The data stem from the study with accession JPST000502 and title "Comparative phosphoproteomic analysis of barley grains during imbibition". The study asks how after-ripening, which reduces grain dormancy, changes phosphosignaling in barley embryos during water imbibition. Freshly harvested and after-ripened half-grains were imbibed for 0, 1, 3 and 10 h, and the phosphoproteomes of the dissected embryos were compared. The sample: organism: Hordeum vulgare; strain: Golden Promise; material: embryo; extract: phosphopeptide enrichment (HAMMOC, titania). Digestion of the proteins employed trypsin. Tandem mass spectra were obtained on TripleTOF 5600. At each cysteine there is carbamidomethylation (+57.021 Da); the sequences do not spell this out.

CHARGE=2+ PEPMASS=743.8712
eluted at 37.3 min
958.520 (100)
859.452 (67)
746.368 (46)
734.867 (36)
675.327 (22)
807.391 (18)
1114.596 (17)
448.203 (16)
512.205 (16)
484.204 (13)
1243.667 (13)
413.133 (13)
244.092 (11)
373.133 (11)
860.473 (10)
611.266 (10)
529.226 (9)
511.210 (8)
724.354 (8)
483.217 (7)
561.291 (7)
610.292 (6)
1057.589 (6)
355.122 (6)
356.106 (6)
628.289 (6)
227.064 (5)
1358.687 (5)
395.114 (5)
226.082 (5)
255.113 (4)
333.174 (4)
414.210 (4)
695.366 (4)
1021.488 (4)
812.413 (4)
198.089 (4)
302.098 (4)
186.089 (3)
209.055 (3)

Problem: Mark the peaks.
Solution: y3 +ADK 333.174; y4 +D 448.203; y5 +L 561.291; y6 +N 675.327; y7 +A 746.368; y8 +I 859.452; y9 +V 958.520; y10 +V 1057.589; y11 +G 1114.596; y12 +E 1243.667; y13 +D 1358.687; b2 +QD 244.092; b3 +E 373.133; b5 +GV 529.226; b6 +V 628.289; b8 +IA 812.413; b2-H2O 226.082; b2-NH3 227.064; b3-H2O 355.122; b3-NH3 356.106; b4-NH3 413.133; b5-H2O 511.210; b5-NH3 512.205; b6-H2O 610.292; b6-NH3 611.266; b7-NH3 724.354; precursor-H2O^2+ 734.867; internal AN 186.089; internal DEG 302.098

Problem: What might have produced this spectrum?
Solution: QDEGVVIANLDADK [0.99]

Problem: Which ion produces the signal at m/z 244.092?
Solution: m/z 244.092 = b2; the first 2 residues (QD), charge 1+.

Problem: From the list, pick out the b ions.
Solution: b2, b3, b5, b6 and b8.